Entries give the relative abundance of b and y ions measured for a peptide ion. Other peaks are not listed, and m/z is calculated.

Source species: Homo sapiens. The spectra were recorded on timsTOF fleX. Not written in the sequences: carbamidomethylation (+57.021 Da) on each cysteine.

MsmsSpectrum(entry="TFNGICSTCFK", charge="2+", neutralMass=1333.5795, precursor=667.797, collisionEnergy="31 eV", ions={363.166: (24.1, "b3"), 420.188: (48.2, "b4"), 533.272: (46.1, "b5"), 555.260: (85.1, "y4"), 642.292: (48.2, "y5"), 693.302: (22.7, "b6"), 780.334: (43.3, "b7"), 802.322: (100.0, "y6"), 915.406: (7.8, "y7"), 972.428: (44.7, "y8"), 1041.413: (64.6, "b9"), 1086.471: (51.1, "y9"), 1233.539: (32.6, "y10")})

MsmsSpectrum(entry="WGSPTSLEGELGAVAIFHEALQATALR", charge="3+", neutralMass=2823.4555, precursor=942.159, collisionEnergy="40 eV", ions={331.140: (92.4, "b3"), 616.273: (100.0, "b6"), 729.357: (22.6, "b7"), 834.465: (98.1, "y16^2"), 843.505: (33.0, "y8"), 891.007: (74.5, "y17^2"), 972.547: (51.9, "y9"), 1048.560: (89.6, "y20^2"), 1105.102: (32.1, "y21^2"), 1369.759: (43.4, "y12")})

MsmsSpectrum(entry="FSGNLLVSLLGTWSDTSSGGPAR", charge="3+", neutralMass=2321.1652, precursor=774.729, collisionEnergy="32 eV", ions={343.209: (66.9, "y3"), 400.230: (40.8, "y4"), 406.172: (38.0, "b4"), 457.252: (71.1, "y5"), 519.256: (46.5, "b5"), 544.284: (71.8, "y6"), 560.755: (100.0, "y11^2"), 611.278: (63.4, "y12^2"), 631.316: (21.8, "y7"), 632.340: (34.5, "b6"), 639.789: (78.9, "y13^2"), 696.331: (63.4, "y14^2"), 731.409: (51.4, "b7"), 732.363: (40.1, "y8"), 752.873: (50.7, "y15^2"), 796.389: (35.2, "y16^2"), 818.441: (46.5, "b8"), 845.923: (8.5, "y17^2"), 847.390: (62.0, "y9"), 931.525: (51.4, "b9"), 934.422: (33.8, "y10"), 1044.540: (46.5, "y21^2"), 1044.609: (48.6, "b10"), 1101.630: (14.1, "b11"), 1120.502: (32.4, "y11"), 1202.678: (50.0, "b12"), 1278.571: (8.5, "y13"), 1391.655: (49.3, "y14")})

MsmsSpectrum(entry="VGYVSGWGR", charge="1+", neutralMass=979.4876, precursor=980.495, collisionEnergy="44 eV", ions={475.241: (72.6, "y4"), 562.273: (100.0, "y5"), 563.282: (14.3, "b6"), 749.362: (33.3, "b7"), 824.405: (89.3, "y7")})

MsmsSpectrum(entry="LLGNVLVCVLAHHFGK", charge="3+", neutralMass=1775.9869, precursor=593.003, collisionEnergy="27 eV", ions={227.175: (5.3, "b2"), 284.197: (2.5, "b3"), 348.682: (1.7, "y6^2"), 351.203: (2.6, "y3"), 398.240: (2.6, "b4"), 405.224: (2.5, "y7^2"), 454.759: (1.2, "y8^2"), 488.262: (3.7, "y4"), 497.308: (6.2, "b5"), 534.774: (5.1, "y9^2"), 584.308: (11.1, "y10^2"), 610.392: (1.1, "b6"), 625.320: (6.0, "y5"), 640.850: (14.9, "y11^2"), 645.374: (2.7, "b12^2"), 690.384: (8.6, "y12^2"), 696.358: (4.8, "y6"), 709.461: (2.4, "b7"), 713.903: (1.4, "b13^2"), 747.406: (7.8, "y13^2"), 775.917: (100.0, "y14^2"), 787.437: (2.7, "b14^2"), 809.442: (8.6, "y7"), 815.948: (2.9, "b15^2"), 832.459: (29.1, "y15^2"), 869.491: (5.3, "b8"), 908.510: (2.5, "y8"), 968.560: (2.8, "b9"), 1068.541: (8.1, "y9"), 1081.644: (0.5, "b10"), 1152.681: (0.5, "b11"), 1167.609: (3.1, "y10"), 1280.693: (1.6, "y11"), 1379.762: (1.6, "y12")})

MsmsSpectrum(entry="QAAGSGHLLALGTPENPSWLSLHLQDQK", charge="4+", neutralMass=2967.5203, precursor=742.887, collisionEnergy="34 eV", ions={305.141: (69.3, "b7^2"), 384.704: (17.2, "y6^2"), 390.198: (47.2, "y3"), 418.225: (100.0, "b9^2"), 453.743: (70.6, "b10^2"), 510.285: (56.4, "b11^2"), 518.257: (65.0, "y4"), 538.796: (34.4, "b12^2"), 589.320: (66.9, "b13^2"), 631.341: (42.9, "y5"), 722.358: (35.6, "b8"), 726.386: (52.1, "y12^2"), 759.389: (78.5, "b16^2"), 768.400: (40.5, "y6"), 835.442: (14.1, "b9"), 881.484: (33.1, "y7"), 896.455: (55.2, "y15^2"), 906.479: (8.0, "b10"), 946.979: (46.0, "y16^2"), 968.516: (42.9, "y8"), 975.489: (60.1, "y17^2"), 1032.031: (38.6, "y18^2"), 1067.550: (62.6, "y19^2"), 1076.585: (53.4, "b12"), 1081.600: (27.6, "y9"), 1124.092: (44.8, "y20^2"), 1177.632: (33.7, "b13"), 1267.679: (31.3, "y10")})

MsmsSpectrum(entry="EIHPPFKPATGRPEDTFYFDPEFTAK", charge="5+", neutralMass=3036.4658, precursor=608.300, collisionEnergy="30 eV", ions={319.198: (43.3, "y3"), 346.684: (100.0, "y6^2"), 380.193: (33.2, "b3"), 404.198: (21.9, "y7^2"), 466.266: (32.6, "y4"), 588.314: (43.3, "b11^2"), 595.309: (42.2, "y5"), 692.361: (78.1, "y6"), 721.367: (20.3, "b6"), 807.388: (37.4, "y7"), 849.462: (39.6, "b7"), 887.450: (44.4, "b16^2"), 954.457: (32.6, "y8"), 960.984: (52.4, "b17^2"), 1042.515: (40.1, "b18^2"), 1365.636: (32.6, "y11")})

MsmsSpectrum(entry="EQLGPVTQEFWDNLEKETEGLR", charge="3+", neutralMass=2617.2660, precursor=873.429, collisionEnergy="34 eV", ions={371.193: (42.3, "b3"), 428.214: (50.0, "b4"), 575.315: (55.8, "y5"), 624.335: (75.0, "b6"), 704.357: (52.9, "y6"), 745.368: (78.9, "y12^2"), 832.452: (75.0, "y7"), 883.423: (76.0, "y14^2"), 947.453: (60.6, "y15^2"), 997.976: (65.4, "y16^2"), 1047.510: (35.6, "y17^2"), 1096.037: (100.0, "y18^2"), 1124.548: (90.4, "y19^2"), 1181.090: (82.7, "y20^2")})

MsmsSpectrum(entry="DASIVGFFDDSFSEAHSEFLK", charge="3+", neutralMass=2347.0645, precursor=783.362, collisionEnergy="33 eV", ions={274.103: (16.3, "b3"), 387.187: (54.2, "b4"), 407.265: (19.9, "y3"), 486.256: (29.8, "b5"), 536.308: (6.7, "y4"), 623.340: (16.3, "y5"), 690.346: (18.3, "b7"), 698.823: (21.5, "y12^2"), 756.336: (27.9, "y13^2"), 760.399: (26.3, "y6"), 829.870: (62.8, "y14^2"), 831.436: (20.5, "y7"), 837.414: (25.0, "b8"), 903.404: (29.2, "y15^2"), 931.915: (100.0, "y16^2"), 981.449: (74.4, "y17^2"), 1037.991: (24.4, "y18^2"), 1047.510: (11.9, "y9"), 1081.507: (37.2, "y19^2"), 1194.579: (25.0, "y10"), 1396.638: (19.6, "y12")})